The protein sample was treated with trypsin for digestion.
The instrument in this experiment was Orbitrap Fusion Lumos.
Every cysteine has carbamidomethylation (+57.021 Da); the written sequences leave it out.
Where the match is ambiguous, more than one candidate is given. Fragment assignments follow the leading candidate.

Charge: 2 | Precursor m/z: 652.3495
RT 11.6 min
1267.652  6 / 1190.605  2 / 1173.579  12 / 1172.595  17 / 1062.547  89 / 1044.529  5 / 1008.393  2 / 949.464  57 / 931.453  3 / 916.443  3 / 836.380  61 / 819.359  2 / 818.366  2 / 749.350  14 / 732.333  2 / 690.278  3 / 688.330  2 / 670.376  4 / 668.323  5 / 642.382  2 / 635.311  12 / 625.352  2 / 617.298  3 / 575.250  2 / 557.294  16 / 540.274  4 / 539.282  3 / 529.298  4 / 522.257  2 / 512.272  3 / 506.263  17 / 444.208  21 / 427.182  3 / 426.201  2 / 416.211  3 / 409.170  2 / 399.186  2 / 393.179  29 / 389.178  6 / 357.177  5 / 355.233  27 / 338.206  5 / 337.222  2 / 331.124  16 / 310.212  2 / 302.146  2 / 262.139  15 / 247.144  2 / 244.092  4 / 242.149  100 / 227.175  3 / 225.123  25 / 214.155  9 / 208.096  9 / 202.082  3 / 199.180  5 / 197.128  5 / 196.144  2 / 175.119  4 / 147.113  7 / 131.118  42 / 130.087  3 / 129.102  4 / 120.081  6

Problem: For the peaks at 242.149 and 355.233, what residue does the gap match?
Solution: The step is 113.084; leucine or isoleucine (L/I) has residue mass 113.084 and matches it.

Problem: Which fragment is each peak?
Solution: {"129.102": "y1-H2O", "130.087": "y1-NH3", "147.113": "y1", "199.180": "int(LL-CO)", "202.082": "int(SN)", "214.155": "a2", "225.123": "b2-NH3", "227.175": "int(LL)", "242.149": "b2", "244.092": "int(NE)", "262.139": "y2", "331.124": "int(SNE)", "337.222": "b3-H2O", "338.206": "b3-NH3", "355.233": "b3", "357.177": "int(NEI)", "393.179": "y3", "444.208": "int(LSNE)", "506.263": "y4", "617.298": "y5-H2O", "635.311": "y5", "749.350": "y6", "818.366": "y7-H2O", "819.359": "y7-NH3", "836.380": "y7", "931.453": "y8-H2O", "949.464": "y8", "1044.529": "y9-H2O", "1062.547": "y9", "1172.595": "y10-H2O", "1173.579": "y10-NH3", "1190.605": "y10"}

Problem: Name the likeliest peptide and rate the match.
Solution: LQLLSNEIMDK
Confidence: 0.99

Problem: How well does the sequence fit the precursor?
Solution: The error is -0.7 ppm, given a calculated m/z of 652.3499.